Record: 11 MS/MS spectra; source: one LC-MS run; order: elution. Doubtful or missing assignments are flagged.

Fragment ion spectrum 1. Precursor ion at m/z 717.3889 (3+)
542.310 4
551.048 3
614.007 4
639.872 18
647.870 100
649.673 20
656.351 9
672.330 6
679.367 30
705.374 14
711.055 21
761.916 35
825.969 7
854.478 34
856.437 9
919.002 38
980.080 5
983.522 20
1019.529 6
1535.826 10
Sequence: LAEEGKLDPVVGRQP(+15.99)QIER (0.30) / another sequence or form (0.70)
Fragment ions:
647.870,y11++
705.374,y12++
761.916,y13++
825.969,y14++
854.478,y15++
856.437,b8
919.002,y16++
983.522,y17++

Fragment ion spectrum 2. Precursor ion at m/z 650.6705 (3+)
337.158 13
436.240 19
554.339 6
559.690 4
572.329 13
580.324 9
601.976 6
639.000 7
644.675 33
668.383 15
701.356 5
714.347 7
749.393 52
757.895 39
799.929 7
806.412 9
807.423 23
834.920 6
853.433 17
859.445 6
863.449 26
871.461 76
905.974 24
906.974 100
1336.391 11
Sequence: HAQVP(+15.99)EEARELEKELR (0.35) / another sequence or form (0.65)
Fragment ions:
337.158,b3
572.329,y9++
644.675,parent-H2O+++
701.356,y11++
749.393,y12-NH3++
757.895,y12++
807.423,y13++
871.461,y14++
906.974,y15++

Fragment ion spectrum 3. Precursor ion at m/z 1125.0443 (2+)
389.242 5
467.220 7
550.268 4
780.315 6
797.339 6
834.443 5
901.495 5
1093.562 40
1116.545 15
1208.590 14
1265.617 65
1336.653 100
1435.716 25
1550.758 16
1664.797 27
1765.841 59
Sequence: QVANATNDVAGDGTTC(+57.02)ATVLTR(+14.02) (0.35) / another sequence or form (0.65)
Fragment ions:
467.220,b5-NH3
797.339,b8-NH3
834.443,y7
1093.562,y10
1116.545,parent-NH3++
1208.590,y11
1265.617,y12
1336.653,y13
1435.716,y14
1550.758,y15
1664.797,y16
1765.841,y17

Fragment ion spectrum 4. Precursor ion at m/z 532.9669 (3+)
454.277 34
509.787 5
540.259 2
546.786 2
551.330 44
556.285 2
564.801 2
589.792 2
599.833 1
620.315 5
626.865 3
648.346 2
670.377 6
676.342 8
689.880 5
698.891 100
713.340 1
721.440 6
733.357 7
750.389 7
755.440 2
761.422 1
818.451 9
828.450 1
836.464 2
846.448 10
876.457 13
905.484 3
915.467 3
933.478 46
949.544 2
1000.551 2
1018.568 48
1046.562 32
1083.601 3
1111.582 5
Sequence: SIGSFRLDGIPPAPR(+14.02) (0.45) / SLGSFRLDGIPPAPR(+14.02) (0.45) / another sequence or form (0.10)
The sequence fits with Ile and with Leu.
Fragment ions (first sequence):
454.277,y4
551.330,y5
626.865,y11++
648.346,b6
670.377,y12++
689.880,y13-H2O++
698.891,y13++
721.440,y7
818.451,y8-H2O
836.464,y8
876.457,b8
905.484,a9
915.467,b9-H2O
933.478,b9
949.544,y9
1018.568,a10
1046.562,b10

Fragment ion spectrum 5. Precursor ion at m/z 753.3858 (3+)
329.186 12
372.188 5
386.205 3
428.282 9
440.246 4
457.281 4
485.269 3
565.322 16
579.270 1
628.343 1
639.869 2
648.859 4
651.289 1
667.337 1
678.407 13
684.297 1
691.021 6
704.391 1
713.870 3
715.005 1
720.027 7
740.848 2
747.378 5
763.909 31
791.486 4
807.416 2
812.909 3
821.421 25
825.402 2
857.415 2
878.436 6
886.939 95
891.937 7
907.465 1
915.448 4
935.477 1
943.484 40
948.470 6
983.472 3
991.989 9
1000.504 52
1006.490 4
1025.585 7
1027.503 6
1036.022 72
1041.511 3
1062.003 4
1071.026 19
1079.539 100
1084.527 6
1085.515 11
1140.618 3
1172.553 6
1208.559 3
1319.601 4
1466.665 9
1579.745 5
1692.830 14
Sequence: VSANIMDTERDSFILHVPGR isolated at M+1 (0.99)
Matched intensity: 85%
Fragment ions:
372.188,b4
386.205,internal SANI
457.281,a5
485.269,b5
565.322,y5
648.859,y11++
651.289,b12-H2O++
667.337,y17+++
678.407,y6
691.021,y18+++
720.027,y19+++
747.378,parent-NH3+++
763.909,y13++
791.486,y7
812.909,y14-NH3++
821.421,y14++
878.436,y15-NH3++
886.939,y15++
915.448,b16++
943.484,y16++
991.989,y17-NH3++
1000.504,y17++
1025.585,y9
1027.503,y18-NH3++
1036.022,y18++
1071.026,y19-NH3++
1079.539,y19++
1140.618,y10
1319.601,b12
1466.665,b13
1579.745,b14
1692.830,b15

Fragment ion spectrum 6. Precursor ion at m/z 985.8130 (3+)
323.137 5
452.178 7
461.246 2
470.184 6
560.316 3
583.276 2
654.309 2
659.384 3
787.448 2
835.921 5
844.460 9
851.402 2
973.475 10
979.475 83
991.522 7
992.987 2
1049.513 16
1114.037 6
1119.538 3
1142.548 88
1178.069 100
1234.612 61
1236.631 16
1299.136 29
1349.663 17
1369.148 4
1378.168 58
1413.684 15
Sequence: QAGTELAGENALERYDSSAFGQVVATNR isolated at M+1 (0.90) / Q(+0.98)AGTELAGENALERYDSSAFGQVVATNR (0.10)
A deamidated peptide is hard to tell from a heavier isotope of the unmodified one.
Matched intensity: 95%
Fragment ions (first sequence):
461.246,y4
470.184,b5-NH3
560.316,y5
583.276,b6-NH3
654.309,b7-NH3
659.384,y6
787.448,y7
835.921,y15++
844.460,y8
979.475,parent-H2O+++
991.522,y9
1049.513,y19++
1114.037,y20++
1142.548,y21++
1178.069,y22++
1234.612,y23++
1236.631,y12
1299.136,y24++
1349.663,y25++
1369.148,y26-H2O++
1378.168,y26++
1413.684,y27++

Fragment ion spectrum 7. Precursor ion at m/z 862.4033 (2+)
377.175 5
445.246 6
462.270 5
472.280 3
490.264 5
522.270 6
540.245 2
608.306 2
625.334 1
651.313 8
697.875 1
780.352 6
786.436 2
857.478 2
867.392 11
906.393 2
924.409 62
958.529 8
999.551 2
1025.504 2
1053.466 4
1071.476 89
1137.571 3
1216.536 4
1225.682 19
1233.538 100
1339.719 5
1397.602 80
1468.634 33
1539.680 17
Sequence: ALAAYYFGSEEAM(+31.99)IR (0.85) / another sequence or form (0.15)
Precursor error: -0.2 ppm
Matched intensity: 68%
Fragment ions:
462.270,a5
490.264,b5
522.270,y4
651.313,y5
780.352,y6
867.392,y7
906.393,y8-H2O
924.409,y8
1053.466,y9-H2O
1071.476,y9
1216.536,y10-H2O
1397.602,y11
1468.634,y12
1539.680,y13

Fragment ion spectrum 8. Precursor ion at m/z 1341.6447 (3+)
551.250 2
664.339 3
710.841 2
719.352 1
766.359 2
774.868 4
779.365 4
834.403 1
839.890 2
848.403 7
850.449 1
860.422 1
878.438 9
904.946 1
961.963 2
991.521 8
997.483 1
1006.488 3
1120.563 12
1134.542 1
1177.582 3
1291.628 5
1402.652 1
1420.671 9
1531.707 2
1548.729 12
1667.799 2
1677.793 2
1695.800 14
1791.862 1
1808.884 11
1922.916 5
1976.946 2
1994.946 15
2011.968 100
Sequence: VVPGTGPDQYN(+0.98)VASYM(+15.99)SVTLSC(+57.02)DHRVIDGAIGAEWLK (0.30) / VVPGTGPDQ(+0.98)YNVASYM(+15.99)SVTLSC(+57.02)DHRVIDGAIGAEWLK (0.15) / VVPGTGPDQYNVASYM(+15.99)SVTLSC(+57.02)DHRVIDGAIGAEWLK isolated at M+1 (0.05) / YIKRFLALNPEC(+57.02)YSSSQQDPSIAPTVDYC(+57.02)EIETK (0.05) / another sequence or form (0.45)
Fragment ions (first sequence):
834.403,b9-NH3
1120.563,y20++
1531.707,b15-H2O
2011.968,parent++

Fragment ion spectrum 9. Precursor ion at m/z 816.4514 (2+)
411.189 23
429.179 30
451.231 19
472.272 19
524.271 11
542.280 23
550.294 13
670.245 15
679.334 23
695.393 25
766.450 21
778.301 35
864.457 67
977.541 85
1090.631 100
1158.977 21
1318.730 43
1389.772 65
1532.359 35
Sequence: EIADILLK(+57.02)EVFER (0.70) / another sequence or form (0.30)
Fragment ions:
411.189,b4-H2O
451.231,y3
524.271,b5-H2O
542.280,b5
550.294,y4
679.334,y5
695.393,y11++
864.457,y6
977.541,y7
1090.631,y8
1318.730,y10
1389.772,y11

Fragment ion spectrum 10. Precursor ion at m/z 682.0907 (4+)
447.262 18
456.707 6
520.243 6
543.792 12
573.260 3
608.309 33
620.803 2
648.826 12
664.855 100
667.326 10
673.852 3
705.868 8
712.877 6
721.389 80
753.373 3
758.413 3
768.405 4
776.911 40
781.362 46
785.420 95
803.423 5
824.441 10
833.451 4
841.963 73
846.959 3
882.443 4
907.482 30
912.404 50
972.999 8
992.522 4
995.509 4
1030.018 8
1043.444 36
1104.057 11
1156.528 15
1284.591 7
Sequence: AHPDVFNMMLQILEDGRLTD(-18.01)SKGR (0.40) / AHPDVFNMMLQILEDGRLT(-18.01)DSKGR (0.30) / AHPDVFNMMLQILED(-18.01)GRLTDSKGR (0.10) / another sequence or form (0.20)
The doubt is over which residue is modified.
Fragment ions (first sequence):
447.262,y4
456.707,b8++
520.243,b5
543.792,y10++
608.309,y11++
664.855,y12++
667.326,b6
712.877,y13-NH3++
721.389,y13++
758.413,y7
776.911,y14-NH3++
781.362,b7
785.420,y14++
833.451,y15-NH3++
841.963,y15++
907.482,y16++
912.404,b8
972.999,y17++
1030.018,y18++
1043.444,b9
1156.528,b10
1284.591,b11

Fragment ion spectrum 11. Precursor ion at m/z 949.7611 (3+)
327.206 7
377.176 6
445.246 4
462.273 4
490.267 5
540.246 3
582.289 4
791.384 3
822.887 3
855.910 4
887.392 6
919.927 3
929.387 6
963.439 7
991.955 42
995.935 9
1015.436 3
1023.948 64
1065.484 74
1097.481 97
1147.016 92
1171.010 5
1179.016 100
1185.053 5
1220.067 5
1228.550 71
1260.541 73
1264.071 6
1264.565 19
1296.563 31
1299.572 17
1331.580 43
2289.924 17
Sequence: ALAAYYFGSEEAM(+15.99)IRLDMSEFMER isolated at M+1 (0.80) / ALAAYYFGSEEAMIRLDM(+15.99)SEFMER isolated at M+1 (0.10)
The doubt is over which residue is modified.
Fragment ions (first sequence):
327.206,b4
462.273,a5
490.267,b5
822.887,y13++
887.392,y14++
929.387,y7
991.955,y17-CH4SO++
1015.436,y17-NH3++
1023.948,y17++
1065.484,y18-CH4SO++
1097.481,y18++
1147.016,y19-CH4SO++
1179.016,y19++
1228.550,y20-CH4SO++
1260.541,y20++
1296.563,y10-NH3
1331.580,y22++

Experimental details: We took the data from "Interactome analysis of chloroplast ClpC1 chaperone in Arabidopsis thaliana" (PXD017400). The sample material stems from Arabidopsis thaliana. In vivo substrate trapping of the chloroplast chaperone CLPC1 in Arabidopsis thaliana. Rosette leaf extracts from plants expressing STREPII-tagged CLPC1 wild type or a Walker B trap mutant were affinity purified and analysed by gel-slice LC-MS/MS to find enriched interactors. Experimental condition: material: rosette leaf, StrepTactin affinity eluate. Proteolytic enzyme: trypsin. Acquired on Q Exactive.